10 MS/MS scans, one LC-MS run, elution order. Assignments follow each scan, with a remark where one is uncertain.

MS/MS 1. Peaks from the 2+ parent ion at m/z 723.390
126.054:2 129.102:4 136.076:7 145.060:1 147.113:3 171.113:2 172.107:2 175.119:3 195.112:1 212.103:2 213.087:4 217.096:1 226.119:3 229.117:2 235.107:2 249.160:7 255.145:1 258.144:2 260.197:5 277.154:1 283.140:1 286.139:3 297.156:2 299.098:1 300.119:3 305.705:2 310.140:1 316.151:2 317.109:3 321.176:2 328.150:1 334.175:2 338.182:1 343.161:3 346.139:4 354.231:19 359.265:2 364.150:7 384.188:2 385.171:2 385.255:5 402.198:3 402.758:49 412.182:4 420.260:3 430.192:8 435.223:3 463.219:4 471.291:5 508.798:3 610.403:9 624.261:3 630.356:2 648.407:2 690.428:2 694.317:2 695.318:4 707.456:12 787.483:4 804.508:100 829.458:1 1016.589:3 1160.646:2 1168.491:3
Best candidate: GDLGSPDPPPKPLR (confidence 98%)
Monoisotopic mass: 1444.7674 Da | Bonds covered: 8 of 13
Ion assignments: y1 (175.119), y3 (385.255), y5 (610.403), y6 (707.456), y7 (804.508), y7++ (402.758), y9 (1016.589), y9++ (508.798), y11 (1160.646), b3 (286.139), b4 (343.161), b5 (430.192), y6-NH3 (690.428), y7-NH3 (787.483), b5-H2O (412.182), b7-H2O (624.261), a2 (145.060), a3 (258.144), a5 (402.198), int(LG) (171.113), int(PP) (195.112), int(PD) (213.087), int(DL) (229.117), int(SPD) (300.119), int(PDP) (310.140), int(PPPK) (420.260)

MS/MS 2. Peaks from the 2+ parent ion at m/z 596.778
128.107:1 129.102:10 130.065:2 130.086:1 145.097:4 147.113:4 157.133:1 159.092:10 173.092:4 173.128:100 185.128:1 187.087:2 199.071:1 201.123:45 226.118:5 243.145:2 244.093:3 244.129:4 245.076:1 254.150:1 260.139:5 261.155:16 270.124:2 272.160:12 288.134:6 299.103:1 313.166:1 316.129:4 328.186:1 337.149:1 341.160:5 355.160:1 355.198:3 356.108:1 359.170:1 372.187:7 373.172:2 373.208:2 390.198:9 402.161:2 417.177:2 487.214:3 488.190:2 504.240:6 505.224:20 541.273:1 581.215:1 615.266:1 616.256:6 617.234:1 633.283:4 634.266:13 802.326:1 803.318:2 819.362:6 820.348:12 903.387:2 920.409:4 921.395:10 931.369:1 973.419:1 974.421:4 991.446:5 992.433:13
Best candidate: SLATWEN(deam)ENK (confidence 99%)
Monoisotopic mass: 1191.5408 Da | Bonds covered: 8 of 9
Ion assignments: y1 (147.113), y2 (261.155), y3 (390.198), y4 (505.224), y5 (634.266), y6 (820.348), y7 (921.395), y8 (992.433), b2 (201.123), b3 (272.160), b4 (373.208), y1-H2O (129.102), y1-NH3 (130.086), y2-H2O (243.145), y2-NH3 (244.129), y3-H2O (372.187), y3-NH3 (373.172), y4-H2O (487.214), y5-H2O (616.256), y6-NH3 (803.318), y6-NH3++ (402.161), y7-H2O (903.387), y8-H2O (974.421), b3-H2O (254.150), b4-H2O (355.198), b5-H2O (541.273), a2 (173.128), int(AT-CO) (145.097), int(LA-CO) (157.133), int(AT) (173.092), int(LA) (185.128), int(EN) (244.093), int(EN(deam)) (245.076), int(TW-CO) (260.139), int(TW-H2O) (270.124), int(TW) (288.134), int(WE) (316.129), int(ATW-H2O) (341.160), int(ATW) (359.170), int(TWE) (417.177), Imm-W (159.092)

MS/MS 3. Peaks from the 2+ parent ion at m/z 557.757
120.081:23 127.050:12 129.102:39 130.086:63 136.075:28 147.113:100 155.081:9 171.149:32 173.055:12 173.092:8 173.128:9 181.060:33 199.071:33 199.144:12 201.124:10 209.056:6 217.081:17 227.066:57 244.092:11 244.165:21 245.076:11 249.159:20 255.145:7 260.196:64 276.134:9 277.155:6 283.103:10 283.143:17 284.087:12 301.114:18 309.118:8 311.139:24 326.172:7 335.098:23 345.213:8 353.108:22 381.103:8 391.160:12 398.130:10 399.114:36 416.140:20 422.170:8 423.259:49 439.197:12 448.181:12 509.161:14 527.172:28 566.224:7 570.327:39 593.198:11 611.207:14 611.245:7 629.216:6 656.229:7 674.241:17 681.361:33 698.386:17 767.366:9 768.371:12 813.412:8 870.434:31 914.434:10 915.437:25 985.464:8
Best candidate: Q(deam)DGDQFYIK (confidence 80%); else QDGDQFYIK with an M+1 precursor (confidence 20%)
The extra dalton could be deamidation or an isotope peak.
Ion assignments (best match): y1 (147.113), y2 (260.196), y3 (423.259), y4 (570.327), y5 (698.386), y6 (813.412), y7 (870.434), y8 (985.464), b2 (245.076), y1-H2O (129.102), y1-NH3 (130.086), y4-NH3++ (277.155), y5-NH3 (681.361), b2-H2O (227.066), b3-H2O (284.087), b4-H2O (399.114), b5-H2O (527.172), b6-H2O (674.241), a2 (217.081), int(DG) (173.055), int(DQ) (244.092), int(QF) (276.134), int(FY-CO) (283.143), int(GDQ) (301.114), int(FY) (311.139), int(DQF) (391.160), int(DGDQ) (416.140), int(QFY) (439.197), int(GDQF) (448.181), Imm-F (120.081), Imm-Y (136.075)

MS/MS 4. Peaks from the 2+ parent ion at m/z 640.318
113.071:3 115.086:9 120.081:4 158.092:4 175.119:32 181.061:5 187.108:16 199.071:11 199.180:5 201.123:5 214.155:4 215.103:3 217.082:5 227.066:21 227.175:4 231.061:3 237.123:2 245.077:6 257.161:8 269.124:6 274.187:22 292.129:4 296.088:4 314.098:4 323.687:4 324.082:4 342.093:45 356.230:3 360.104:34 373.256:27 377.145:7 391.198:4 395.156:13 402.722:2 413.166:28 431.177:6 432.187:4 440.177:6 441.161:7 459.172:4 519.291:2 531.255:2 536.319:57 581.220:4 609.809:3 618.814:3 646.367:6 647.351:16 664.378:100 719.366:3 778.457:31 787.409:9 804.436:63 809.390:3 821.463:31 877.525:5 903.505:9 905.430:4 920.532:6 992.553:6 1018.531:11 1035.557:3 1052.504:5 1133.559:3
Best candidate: EDDVR(cit)QYVVR (confidence 99%)
Monoisotopic mass: 1278.6204 Da | Bonds covered: 8 of 9
Ion assignments: y1 (175.119), y2 (274.187), y3 (373.256), y4 (536.319), y5 (664.378), y6 (821.463), y7 (920.532), y8 (1035.557), b2 (245.077), b3 (360.104), b4 (459.172), y1-NH3 (158.092), y2-NH3 (257.161), y3-NH3 (356.230), y4-NH3 (519.291), y5-NH3 (647.351), y6-NH3 (804.436), y6-NH3++ (402.722), y7-NH3 (903.505), y8-NH3 (1018.531), y9-NH3 (1133.559), b2-H2O (227.066), b3-H2O (342.093), b4-H2O (441.161), a2 (217.082), a4 (431.177), int(DV-CO) (187.108), int(DV) (215.103), int(DD) (231.061), int(QY) (292.129), int(QYV) (391.198)

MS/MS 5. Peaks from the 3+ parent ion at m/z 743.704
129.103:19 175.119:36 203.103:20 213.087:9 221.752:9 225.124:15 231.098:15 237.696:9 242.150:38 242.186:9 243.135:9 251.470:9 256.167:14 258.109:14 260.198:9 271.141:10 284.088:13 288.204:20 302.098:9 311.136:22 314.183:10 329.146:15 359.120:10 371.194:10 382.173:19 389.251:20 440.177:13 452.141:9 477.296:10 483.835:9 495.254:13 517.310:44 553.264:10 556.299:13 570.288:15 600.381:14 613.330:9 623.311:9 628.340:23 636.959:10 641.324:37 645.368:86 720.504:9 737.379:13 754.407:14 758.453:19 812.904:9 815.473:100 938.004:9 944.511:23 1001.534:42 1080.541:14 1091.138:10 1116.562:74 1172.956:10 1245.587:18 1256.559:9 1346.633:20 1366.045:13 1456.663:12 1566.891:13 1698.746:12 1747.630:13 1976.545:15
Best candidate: LQEQAALETEDGEGLQQTLR (confidence 99%)
Monoisotopic mass: 2228.0921 Da | Bonds covered: 16 of 19
Ion assignments: y1 (175.119), y2 (288.204), y3 (389.251), y4 (517.310), y5 (645.368), y6 (758.453), y7 (815.473), y8 (944.511), y9 (1001.534), y10 (1116.562), y11++ (623.311), b2 (242.150), b3 (371.194), b5 (570.288), b6 (641.324), b7 (754.407), y5-NH3 (628.340), y5-H2O++ (314.183), b2-NH3 (225.124), b5-NH3 (553.264), b7-NH3 (737.379), a6 (613.330), int(ET-CO) (203.103), int(ET-H2O) (213.087), int(ET) (231.098), int(LE) (243.135), int(AAL) (256.167), int(QE) (258.109), int(QAA) (271.141), int(EDG-H2O) (284.088), int(EDG) (302.098), int(EQA-H2O) (311.136), int(EQA) (329.146), int(DGEG) (359.120)

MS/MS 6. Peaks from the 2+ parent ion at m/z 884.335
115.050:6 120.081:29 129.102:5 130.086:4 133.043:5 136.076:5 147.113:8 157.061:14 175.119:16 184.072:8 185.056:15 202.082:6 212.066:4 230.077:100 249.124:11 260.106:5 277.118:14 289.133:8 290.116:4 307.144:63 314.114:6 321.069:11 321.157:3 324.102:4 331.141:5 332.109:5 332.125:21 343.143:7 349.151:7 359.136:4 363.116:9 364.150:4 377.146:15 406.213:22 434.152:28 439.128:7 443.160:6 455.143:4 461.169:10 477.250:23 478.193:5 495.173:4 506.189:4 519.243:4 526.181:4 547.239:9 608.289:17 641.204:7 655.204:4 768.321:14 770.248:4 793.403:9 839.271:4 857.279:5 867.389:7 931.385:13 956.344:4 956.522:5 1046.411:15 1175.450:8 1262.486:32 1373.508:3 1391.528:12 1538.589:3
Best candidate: NN(deam)FESEDYC(cam)MAVC(cam)K (confidence 50%); else N(deam)NFESEDYC(cam)MAVC(cam)K (confidence 50%)
The doubt is over which residue is modified.
Ion assignments (best match): y1 (147.113), y2 (307.144), y3 (406.213), y4 (477.250), y5 (608.289), y6 (768.321), y7 (931.385), y8 (1046.411), y9 (1175.450), y10 (1262.486), y11 (1391.528), y12 (1538.589), b2 (230.077), b3 (377.146), b4 (506.189), y1-H2O (129.102), y1-NH3 (130.086), y2-H2O (289.133), y2-NH3 (290.116), y11-H2O (1373.508), b2-H2O (212.066), b3-H2O (359.136), a2 (202.082), a3 (349.151), a4 (478.193), int(FE-CO) (249.124), int(VC(cam)) (260.106), int(FE) (277.118), int(YC(cam)) (324.102), int(AVC(cam)) (331.141), int(SED) (332.109), int(C(cam)MA) (363.116), int(FES) (364.150), int(DYC(cam)) (439.128), int(YC(cam)M) (455.143), int(SEDY) (495.173), int(YC(cam)MA) (526.181), Imm-F (120.081), Imm-C(cam) (133.043), Imm-Y (136.076)

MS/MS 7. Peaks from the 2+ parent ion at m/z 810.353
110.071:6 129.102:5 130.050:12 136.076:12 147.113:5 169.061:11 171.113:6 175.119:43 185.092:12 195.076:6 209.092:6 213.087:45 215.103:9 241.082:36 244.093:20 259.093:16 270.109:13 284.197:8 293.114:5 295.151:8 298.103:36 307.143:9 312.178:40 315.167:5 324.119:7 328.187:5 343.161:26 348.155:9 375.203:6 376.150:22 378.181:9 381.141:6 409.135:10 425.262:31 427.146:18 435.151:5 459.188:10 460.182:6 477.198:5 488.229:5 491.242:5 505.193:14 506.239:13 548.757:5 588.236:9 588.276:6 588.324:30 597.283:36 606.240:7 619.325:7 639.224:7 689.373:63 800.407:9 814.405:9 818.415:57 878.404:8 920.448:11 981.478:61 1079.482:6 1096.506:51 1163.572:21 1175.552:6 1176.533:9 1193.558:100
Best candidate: (pyro)-QGEEPDYETYLHR (confidence 99%)
Monoisotopic mass: 1618.6900 Da | Bonds covered: 11 of 12
Ion assignments: y1 (175.119), y2 (312.178), y3 (425.262), y4 (588.324), y5 (689.373), y6 (818.415), y7 (981.478), y7++ (491.242), y8 (1096.506), y8++ (548.757), y9 (1193.558), y9++ (597.283), b2 (169.061), b3 (298.103), b4 (427.146), b6 (639.224), y2-NH3 (295.151), y6-H2O (800.407), y8-NH3 (1079.482), y9-H2O (1175.552), y9-NH3 (1176.533), y9-H2O++ (588.276), b4-H2O (409.135), a3 (270.109), int(PD-CO) (185.092), int(PD) (213.087), int(EE-H2O) (241.082), int(EE) (259.093), int(YE) (293.114), int(PDY) (376.150), int(EPDY) (505.193), int(PDYET) (606.240), Imm-H (110.071), Imm-Y (136.076)

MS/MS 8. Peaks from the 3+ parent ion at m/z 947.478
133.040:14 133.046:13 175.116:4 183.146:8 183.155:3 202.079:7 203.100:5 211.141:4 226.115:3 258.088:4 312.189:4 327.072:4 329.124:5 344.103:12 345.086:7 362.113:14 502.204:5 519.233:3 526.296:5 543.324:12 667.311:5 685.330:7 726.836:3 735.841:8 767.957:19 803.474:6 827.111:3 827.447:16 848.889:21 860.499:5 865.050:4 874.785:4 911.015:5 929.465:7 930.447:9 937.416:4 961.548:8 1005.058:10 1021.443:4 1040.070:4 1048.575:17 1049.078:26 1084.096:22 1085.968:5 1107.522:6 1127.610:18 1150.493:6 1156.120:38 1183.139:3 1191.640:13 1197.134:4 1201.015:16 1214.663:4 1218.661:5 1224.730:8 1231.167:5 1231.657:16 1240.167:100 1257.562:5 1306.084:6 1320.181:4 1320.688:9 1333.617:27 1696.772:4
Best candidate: NSC(cam)PAGSASSTTNAPGRPSALTLVPITGR (confidence 99%)
Monoisotopic mass: 2839.4247 Da | Bonds covered: 16 of 28
Ion assignments: y1 (175.116), y5 (543.324), y12 (1224.730), y15++ (767.957), y16++ (803.474), y17++ (860.499), y18++ (911.015), y19++ (961.548), y20++ (1005.058), y21++ (1048.575), y22++ (1084.096), y23++ (1127.610), y24++ (1156.120), y25++ (1191.640), y26++ (1240.167), y26+++ (827.111), y27++ (1320.181), b2 (202.079), b3 (362.113), y5-NH3 (526.296), y21-NH3++ (1040.070), y26-H2O++ (1231.167), y26-NH3++ (1231.657), b3-H2O (344.103), b3-NH3 (345.086), int(C(cam)P) (258.088), int(PIT) (312.189), y21++ 13C (1049.078), y27++ 13C (1320.688)

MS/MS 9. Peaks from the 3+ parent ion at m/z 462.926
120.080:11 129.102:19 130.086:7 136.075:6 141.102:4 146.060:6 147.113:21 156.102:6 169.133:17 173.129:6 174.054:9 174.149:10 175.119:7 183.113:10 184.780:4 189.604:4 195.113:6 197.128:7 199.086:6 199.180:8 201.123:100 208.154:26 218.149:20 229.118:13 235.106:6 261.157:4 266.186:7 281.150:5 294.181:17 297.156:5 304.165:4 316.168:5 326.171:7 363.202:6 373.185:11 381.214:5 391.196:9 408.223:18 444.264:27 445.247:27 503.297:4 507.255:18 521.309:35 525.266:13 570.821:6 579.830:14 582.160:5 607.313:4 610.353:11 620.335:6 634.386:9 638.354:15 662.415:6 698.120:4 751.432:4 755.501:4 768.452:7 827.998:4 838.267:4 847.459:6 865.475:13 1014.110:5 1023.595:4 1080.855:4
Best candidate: (ac)-WRRPDLLNFK (confidence 99%)
Monoisotopic mass: 1385.7568 Da | Bonds covered: 7 of 9
Ion assignments: y1 (147.113), y2 (294.181), y3 (408.223), y4 (521.309), y4++ (261.157), y5 (634.386), y9++ (579.830), b4 (638.354), y1-H2O (129.102), y1-NH3 (130.086), y3-NH3 (391.196), y4-H2O (503.297), b4-H2O (620.335), a4 (610.353), int(PDL) (326.171), Imm-F (120.080)

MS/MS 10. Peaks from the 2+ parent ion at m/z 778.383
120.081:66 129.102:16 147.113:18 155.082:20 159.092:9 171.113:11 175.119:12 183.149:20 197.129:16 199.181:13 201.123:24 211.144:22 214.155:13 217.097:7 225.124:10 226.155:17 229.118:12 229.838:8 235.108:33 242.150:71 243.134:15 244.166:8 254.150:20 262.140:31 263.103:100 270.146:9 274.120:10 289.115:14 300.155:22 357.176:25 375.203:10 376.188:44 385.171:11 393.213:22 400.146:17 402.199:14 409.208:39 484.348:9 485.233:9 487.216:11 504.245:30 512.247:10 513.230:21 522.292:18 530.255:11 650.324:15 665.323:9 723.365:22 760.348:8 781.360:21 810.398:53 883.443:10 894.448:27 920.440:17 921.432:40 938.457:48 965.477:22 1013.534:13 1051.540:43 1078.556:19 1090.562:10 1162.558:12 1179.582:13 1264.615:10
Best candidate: FDLQIQSSNLFDK with an M+1 precursor (confidence 90%)
Monoisotopic mass: 1553.7726 Da | Bonds covered: 10 of 12
Ion assignments: y1 (147.113), y2 (262.140), y3 (409.208), y4 (522.292), y6 (723.365), y7 (810.398), y8 (938.457), y9 (1051.540), b2 (263.103), b3 (376.188), b4 (504.245), y1-H2O (129.102), y8-H2O (920.440), y8-NH3 (921.432), b4-NH3 (487.216), a2 (235.108), int(DL-CO) (201.123), int(LQ-CO) (214.155), int(DL) (229.118), int(LQ) (242.150), int(SSN) (289.115), int(DLQ) (357.176), int(NLF) (375.203), int(SSNL) (402.199), Imm-F (120.081)

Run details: Species sampled: Homo sapiens. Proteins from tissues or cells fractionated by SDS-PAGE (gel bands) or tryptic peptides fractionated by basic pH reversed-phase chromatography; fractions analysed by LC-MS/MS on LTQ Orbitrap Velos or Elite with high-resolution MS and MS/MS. Sample conditions: clinical group: histologically normal; time: adult; material: retina; extract: basic reversed-phase peptide fractionation; method: basic reversed-phase fractionation, LTQ Orbitrap Elite; fraction: 20. Proteins were proteolysed with trypsin. Dissociation method: HCD.